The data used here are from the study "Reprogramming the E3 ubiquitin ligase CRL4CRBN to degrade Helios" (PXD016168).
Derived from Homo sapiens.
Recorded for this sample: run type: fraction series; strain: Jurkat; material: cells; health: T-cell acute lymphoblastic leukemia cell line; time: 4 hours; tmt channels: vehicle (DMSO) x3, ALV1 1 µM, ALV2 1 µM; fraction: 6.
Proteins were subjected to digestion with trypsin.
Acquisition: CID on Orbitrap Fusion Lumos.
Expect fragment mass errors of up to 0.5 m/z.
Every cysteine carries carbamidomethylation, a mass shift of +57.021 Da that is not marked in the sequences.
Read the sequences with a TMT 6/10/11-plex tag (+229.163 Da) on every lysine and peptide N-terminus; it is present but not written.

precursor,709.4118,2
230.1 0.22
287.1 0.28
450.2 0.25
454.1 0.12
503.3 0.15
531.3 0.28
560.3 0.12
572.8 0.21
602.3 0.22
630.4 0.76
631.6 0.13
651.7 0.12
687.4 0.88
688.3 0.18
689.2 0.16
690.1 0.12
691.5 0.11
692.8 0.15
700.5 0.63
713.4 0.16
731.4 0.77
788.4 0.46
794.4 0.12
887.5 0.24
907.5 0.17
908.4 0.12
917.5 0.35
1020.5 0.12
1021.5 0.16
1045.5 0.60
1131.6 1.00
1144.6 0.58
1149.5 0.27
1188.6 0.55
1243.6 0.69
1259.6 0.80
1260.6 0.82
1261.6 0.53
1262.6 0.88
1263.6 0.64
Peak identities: 687.4 is y5; 788.4 is y6 +T; 887.5 is y7 +V; 1131.6 is y9 +PF; 287.1 is b1 +G; 531.3 is b3 +PF; 630.4 is b4 +V; 731.4 is b5 +T; 917.5 is b6 +W; 1045.5 is b7 +Q; 1144.6 is b8 +V; 1243.6 is b9 +V; 713.4 is b5-H2O; 503.3 is a3; 602.3 is a4; 700.5 is p-H2O²⁺; 688.3 is y5 isotope
Proposed peptide: GPFVTWQVVR - firm, 99%
PTMs: only the fixed ones | Molecular formula: C65[13C]4H105N16[15N]O15 | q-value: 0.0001 | Measured neutral mass: 1416.809 Da